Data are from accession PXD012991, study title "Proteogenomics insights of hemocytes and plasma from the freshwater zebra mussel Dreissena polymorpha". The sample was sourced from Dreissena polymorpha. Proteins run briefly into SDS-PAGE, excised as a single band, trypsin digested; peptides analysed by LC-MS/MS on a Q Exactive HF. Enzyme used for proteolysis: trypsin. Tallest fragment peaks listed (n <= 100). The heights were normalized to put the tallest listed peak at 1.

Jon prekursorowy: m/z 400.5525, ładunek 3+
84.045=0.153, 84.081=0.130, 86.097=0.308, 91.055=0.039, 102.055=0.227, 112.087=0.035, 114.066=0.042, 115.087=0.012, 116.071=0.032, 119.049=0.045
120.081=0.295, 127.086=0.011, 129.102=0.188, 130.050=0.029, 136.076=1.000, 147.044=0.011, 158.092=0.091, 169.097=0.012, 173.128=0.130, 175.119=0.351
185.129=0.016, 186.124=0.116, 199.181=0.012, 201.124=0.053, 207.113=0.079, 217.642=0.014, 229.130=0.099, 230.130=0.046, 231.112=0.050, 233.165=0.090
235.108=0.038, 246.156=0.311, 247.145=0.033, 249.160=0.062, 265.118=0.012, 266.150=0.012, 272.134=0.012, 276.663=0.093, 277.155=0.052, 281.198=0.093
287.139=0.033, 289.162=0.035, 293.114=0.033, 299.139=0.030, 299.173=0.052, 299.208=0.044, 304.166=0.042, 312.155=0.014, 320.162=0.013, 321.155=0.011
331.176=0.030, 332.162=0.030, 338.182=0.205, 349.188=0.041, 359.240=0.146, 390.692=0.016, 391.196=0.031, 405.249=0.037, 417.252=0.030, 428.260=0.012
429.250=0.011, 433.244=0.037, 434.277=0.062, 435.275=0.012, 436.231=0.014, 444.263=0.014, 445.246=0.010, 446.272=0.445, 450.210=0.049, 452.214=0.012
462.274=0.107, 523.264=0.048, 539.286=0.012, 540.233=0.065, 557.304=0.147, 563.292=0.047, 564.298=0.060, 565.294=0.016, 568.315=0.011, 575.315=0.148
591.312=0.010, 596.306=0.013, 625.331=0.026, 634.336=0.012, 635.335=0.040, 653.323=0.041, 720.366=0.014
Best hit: GKLYYESLAR
Match confidence: very high, 99%
Modified residues: none; Molecular formula: C55H86N14O16; Calculated monoisotopic mass: 1198.6346 Da; Matched intensity: 67%; Bond coverage: 8 of 9; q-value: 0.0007; Protein match: Rab GDP dissociation inhibitor (DPMN_121140, A0A9D4GSZ6); Position in protein: 209-218
Matched peaks:
ion	m/z
Imm-E-H2O	84.045
Imm-K-NH3	84.081
Imm-L/I	86.097
Imm-E	102.055
Imm-R-NH3	112.087
Imm-Y	136.076
y(1)-NH3	158.092
b(2)-NH3	169.097
int SL-CO	173.128
y(1)	175.119
int LA	185.129
b(2)	186.124
int SL	201.124
y(2)-NH3	229.130
y(2)	246.156
int LY-CO	249.160
int YE-CO	265.118
int LY	277.155
b(3)-H2O	281.198
int YE	293.114
b(3)	299.208
b(5)-H2O(2+)	304.166
y(3)	359.240
int KLY	405.249
y(4)-H2O	428.260
y(4)-NH3	429.250
a(4)	434.277
b(4)-H2O	444.263
b(4)-NH3	445.246
y(4)	446.272
b(4)	462.274
y(5)-H2O	557.304
int KLYY	568.315
y(5)	575.315
b(5)	625.331
y(6)-H2O	720.366